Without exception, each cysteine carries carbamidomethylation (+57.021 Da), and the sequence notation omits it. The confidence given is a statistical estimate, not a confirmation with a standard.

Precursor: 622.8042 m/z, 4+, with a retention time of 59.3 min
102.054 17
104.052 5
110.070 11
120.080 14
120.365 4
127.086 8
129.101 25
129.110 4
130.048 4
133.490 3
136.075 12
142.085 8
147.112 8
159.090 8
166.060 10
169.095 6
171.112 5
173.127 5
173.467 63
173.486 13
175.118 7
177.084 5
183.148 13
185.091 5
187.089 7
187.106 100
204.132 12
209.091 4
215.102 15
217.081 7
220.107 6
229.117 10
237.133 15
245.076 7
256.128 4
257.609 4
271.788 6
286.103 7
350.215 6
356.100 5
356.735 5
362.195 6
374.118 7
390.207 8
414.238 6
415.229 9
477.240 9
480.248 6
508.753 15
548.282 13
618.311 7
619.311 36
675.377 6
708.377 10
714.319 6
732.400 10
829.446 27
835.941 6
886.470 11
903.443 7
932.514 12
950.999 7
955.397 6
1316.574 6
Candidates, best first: {"DVEDEETWIREKEPIAASTNR": "99%"}
Matched intensity: 40%; Bond coverage: 11 of 20; Measured neutral mass: 2487.188 Da; Stretches of unproven order: D1-V2, E3-E5, W8-E13, T19-N20
Fragment matches: 187.106 [a2] | 619.311 [y6] | 829.446 [y8] | 102.054 [imm(E)] | 215.102 [b2] | 548.282 [y5] | 886.470 [y15²⁺] | 732.400 [y7] | 415.229 [y8²⁺] | 477.240 [y4] | 159.090 [imm(W)] | 390.207 [y3] | 175.118 [y1] | 374.118 [int. EDE] | 950.999 [y16²⁺] | 835.941 [y14²⁺]

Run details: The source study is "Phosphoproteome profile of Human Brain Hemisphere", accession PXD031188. The sample analysed here came from Homo sapiens. Recorded for this sample: material: brain, cerebellar vermis; hemisphere: left; extract: TiO2 phosphopeptide enrichment. Proteins were cut into peptides with trypsin. Spectra were recorded on Orbitrap Fusion using HCD fragmentation.